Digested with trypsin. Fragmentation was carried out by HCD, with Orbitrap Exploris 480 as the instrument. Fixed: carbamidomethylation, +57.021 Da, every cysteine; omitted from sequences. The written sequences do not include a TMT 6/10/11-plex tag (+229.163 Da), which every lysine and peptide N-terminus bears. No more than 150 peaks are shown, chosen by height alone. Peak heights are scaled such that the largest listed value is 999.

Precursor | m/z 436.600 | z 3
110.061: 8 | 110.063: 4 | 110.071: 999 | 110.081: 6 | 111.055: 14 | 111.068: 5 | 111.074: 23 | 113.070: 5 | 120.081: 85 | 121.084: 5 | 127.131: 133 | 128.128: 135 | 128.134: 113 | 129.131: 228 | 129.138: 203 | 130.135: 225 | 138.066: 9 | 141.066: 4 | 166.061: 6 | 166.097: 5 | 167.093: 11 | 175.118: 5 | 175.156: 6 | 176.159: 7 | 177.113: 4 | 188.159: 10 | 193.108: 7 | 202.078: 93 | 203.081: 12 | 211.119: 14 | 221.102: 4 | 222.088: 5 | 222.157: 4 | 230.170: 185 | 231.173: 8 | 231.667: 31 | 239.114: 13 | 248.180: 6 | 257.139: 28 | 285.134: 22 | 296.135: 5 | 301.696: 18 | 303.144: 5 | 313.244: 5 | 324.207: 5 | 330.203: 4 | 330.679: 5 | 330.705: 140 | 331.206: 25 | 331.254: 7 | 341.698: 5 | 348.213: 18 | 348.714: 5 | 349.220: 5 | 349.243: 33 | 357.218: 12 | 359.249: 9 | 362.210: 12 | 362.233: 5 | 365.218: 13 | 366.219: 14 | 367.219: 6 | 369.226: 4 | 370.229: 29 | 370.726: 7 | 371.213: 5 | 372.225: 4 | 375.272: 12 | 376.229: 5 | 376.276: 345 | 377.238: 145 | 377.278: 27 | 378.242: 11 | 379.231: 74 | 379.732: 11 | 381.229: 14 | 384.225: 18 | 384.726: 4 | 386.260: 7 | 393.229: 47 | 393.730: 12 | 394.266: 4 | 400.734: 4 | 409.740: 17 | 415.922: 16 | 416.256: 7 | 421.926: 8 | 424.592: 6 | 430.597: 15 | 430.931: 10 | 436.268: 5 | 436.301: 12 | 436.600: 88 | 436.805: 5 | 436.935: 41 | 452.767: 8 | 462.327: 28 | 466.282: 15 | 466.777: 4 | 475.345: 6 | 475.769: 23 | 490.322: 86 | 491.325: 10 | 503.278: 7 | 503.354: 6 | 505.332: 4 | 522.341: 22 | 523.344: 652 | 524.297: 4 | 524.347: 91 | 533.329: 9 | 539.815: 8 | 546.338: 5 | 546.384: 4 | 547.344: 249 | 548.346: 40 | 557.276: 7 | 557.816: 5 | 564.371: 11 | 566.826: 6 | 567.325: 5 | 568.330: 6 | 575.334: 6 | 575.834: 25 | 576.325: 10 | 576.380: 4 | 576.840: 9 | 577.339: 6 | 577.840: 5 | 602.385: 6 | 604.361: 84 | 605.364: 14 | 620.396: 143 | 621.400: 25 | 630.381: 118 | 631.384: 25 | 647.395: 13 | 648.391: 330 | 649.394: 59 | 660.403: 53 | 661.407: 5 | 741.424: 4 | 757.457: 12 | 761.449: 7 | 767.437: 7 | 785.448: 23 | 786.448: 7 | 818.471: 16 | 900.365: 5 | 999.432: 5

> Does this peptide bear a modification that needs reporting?
None.

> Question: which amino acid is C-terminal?
K, lysine.

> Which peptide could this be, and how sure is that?
FIGTHFK 99%

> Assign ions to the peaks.
  110.071 H immonium
  120.081 F immonium
  121.084 F immonium M+1
  127.131 reporter ion
  128.128 reporter ion
  128.134 reporter ion
  129.131 reporter ion
  129.138 reporter ion
  130.135 reporter ion
  211.119 internal TH-CO
  221.102 internal TH-H2O
  230.170 cleaved tag
  231.173 cleaved tag M+1
  239.114 internal TH
  257.139 internal HF-CO
  285.134 internal HF
  296.135 internal GTH
  330.705 y3^2
  331.206 y3^2 M+1
  349.243 a1
  359.249 y1-NH3
  372.225 y4-H2O^2
  376.276 y1
  377.238 b1
  377.278 y1 M+1
  378.242 b1 M+1
  381.229 y4^2
  384.225 b5-H2O^2
  384.726 b5-H2O^2 M+1
  393.229 b5^2
  393.730 b5^2 M+1
  400.734 y5-H2O^2
  409.740 y5^2
  430.597 p-H2O^3
  430.931 p-H2O^3 M+1
  436.600 p^3
  436.935 p^3 M+1
  462.327 a2
  466.282 y6^2
  490.322 b2
  491.325 b2 M+1
  505.332 y2-H2O
  523.344 y2
  524.347 y2 M+1
  547.344 b3
  548.346 b3 M+1
  620.396 a4
  621.400 a4 M+1
  630.381 b4-H2O
  631.384 b4-H2O M+1
  648.391 b4
  649.394 b4 M+1
  660.403 y3
  661.407 y3 M+1
  757.457 a5
  761.449 y4
  767.437 b5-H2O
  785.448 b5
  786.448 b5 M+1
  818.471 y5

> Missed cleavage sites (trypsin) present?
Zero.